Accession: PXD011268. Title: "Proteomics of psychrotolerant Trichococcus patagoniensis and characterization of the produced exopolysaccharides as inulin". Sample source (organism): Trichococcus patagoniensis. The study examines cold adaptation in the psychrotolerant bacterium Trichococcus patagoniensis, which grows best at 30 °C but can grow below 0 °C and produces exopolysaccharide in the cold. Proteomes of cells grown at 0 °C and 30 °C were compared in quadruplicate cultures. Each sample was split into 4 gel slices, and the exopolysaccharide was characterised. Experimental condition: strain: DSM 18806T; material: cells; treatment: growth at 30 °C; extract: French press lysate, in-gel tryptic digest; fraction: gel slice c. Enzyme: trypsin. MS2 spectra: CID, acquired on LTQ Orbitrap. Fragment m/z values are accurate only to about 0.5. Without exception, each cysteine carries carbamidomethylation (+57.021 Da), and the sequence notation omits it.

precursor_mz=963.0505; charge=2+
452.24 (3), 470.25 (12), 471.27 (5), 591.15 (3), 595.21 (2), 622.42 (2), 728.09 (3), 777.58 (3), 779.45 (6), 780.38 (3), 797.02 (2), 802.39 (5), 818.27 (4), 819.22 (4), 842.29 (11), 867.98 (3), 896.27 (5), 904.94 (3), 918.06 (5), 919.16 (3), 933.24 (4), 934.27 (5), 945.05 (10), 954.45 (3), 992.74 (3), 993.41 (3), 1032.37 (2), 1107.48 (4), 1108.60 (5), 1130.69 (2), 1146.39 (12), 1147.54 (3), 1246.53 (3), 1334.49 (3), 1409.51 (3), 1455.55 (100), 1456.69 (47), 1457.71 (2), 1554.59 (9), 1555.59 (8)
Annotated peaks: 591.15 [y5]; 818.27 [y7]; 933.24 [y8]; 1032.37 [y9]; 1146.39 [y10]; 1455.55 [y13]; 1554.59 [y14]; 842.29 [y15(2+)]; 470.25 [b4]; 779.45 [b7]; 1107.48 [b10]; 1334.49 [b12]; 452.24 [b4-H2O]; 471.27 [b4 M+1]; 780.38 [b7 M+1]; 1147.54 [y10 M+1]; 1456.69 [y13 M+1]; 1555.59 [y14 M+1]
Candidate peptides:
1. IEKVPIVNVDNISVTER, fairly confident
Formula: C84H145N23O28 | Monoisotopic mass: 1924.0629 Da | Error: +12.2 ppm | Bond coverage: 8 of 16 | Source protein: Glycosyl transferase family 1 (C8U37_10243, A0A2T5IQ76) | Position in protein: 32-48 | Organism: Trichococcus patagoniensis